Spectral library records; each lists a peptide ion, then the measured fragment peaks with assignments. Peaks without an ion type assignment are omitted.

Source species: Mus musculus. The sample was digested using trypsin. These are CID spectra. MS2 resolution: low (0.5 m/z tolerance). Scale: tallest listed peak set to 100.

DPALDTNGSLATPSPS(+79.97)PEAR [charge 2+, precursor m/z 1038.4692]
397.12 6 b4+
472.26 9 y4+
613.40 6 b6+
638.40 10 y6-H3PO4+
736.37 21 y6+
737.43 9 y6+ isotope
784.46 6 b8+
822.43 24 y8-H3PO4+
902.32 16 y8-H2O+
920.38 100 y8+
921.37 36 y8+ isotope
923.48 13 y9-H3PO4+
966.50 14 b10-H2O+
967.60 10 b10-H2O+ isotope
981.19 50 y19++
984.50 16 b10+
989.72 47 prec-H3PO4++
994.37 9 y10-H3PO4+
1021.50 64 y9+
1022.38 19 y9+ isotope
1029.42 11 prec-H2O++
1055.50 14 b11+
1056.41 10 b11+ isotope
1074.42 13 y10-H2O+
1092.40 20 y10+
1093.48 9 y10+ isotope
1138.59 30 b12-H2O+
1139.54 32 b12-NH3+
1140.52 22 b12-NH3+ isotope
1156.48 49 b12+
1157.55 42 b12+ isotope
1205.57 7 y11+
1322.64 14 b14-H2O+
1340.55 9 b14+
1349.65 5 y13+
ID confidence: near certain

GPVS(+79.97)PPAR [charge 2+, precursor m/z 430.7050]
155.19 4 b2+
323.05 13 b4-H3PO4+
381.76 100 prec-H3PO4++
421.09 5 b4+
421.81 9 prec-H2O++
440.22 28 y4+
441.17 6 y4+ isotope
509.24 4 y5-H3PO4+
588.41 2 b7-H3PO4+
607.31 25 y5+
706.40 8 y6+
707.34 2 y6+ isotope
ID confidence: near certain

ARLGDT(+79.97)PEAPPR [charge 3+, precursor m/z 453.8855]
369.04 10 y3+
369.95 3 y3+ isotope
375.16 2 y7-H3PO4++
411.67 8 b8-H3PO4++
415.29 16 y7-H2O++
421.33 100 prec-H3PO4+++
439.98 14 y4+
441.06 2 y4+ isotope
496.35 15 b9++
ID confidence: near certain